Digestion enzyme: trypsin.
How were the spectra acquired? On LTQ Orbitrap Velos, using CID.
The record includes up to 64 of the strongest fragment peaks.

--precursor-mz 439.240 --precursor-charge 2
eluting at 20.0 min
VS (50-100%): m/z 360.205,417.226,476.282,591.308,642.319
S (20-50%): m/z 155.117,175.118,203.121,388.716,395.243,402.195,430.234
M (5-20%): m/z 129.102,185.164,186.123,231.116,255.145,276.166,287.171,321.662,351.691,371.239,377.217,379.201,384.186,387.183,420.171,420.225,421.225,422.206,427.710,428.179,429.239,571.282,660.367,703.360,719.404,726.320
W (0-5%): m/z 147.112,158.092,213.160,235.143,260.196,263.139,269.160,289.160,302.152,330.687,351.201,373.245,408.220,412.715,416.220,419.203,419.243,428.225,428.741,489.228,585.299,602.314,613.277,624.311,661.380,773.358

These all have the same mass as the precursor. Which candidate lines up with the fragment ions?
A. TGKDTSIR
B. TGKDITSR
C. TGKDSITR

Answer: C
Matching b and y ions: 9 for A, 9 for B and 12 for C.

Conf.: 0.99
Peak assignments: 158.09 (y_1-NH3), 175.12 (y_1), 186.12 (int. GK), 269.16 (b_3-H2O), 276.17 (y_2), 287.17 (b_3), 351.20 (y_6-H2O 2+), 351.69 (y_6-NH3 2+), 360.21 (y_6 2+), 371.24 (y_3-H2O), 384.19 (b_4-H2O), 388.72 (y_7 2+), 402.20 (b_4), 430.23 (parent-H2O 2+), 476.28 (y_4), 489.23 (b_5), 591.31 (y_5), 602.31 (b_6), 703.36 (b_7), 719.40 (y_6)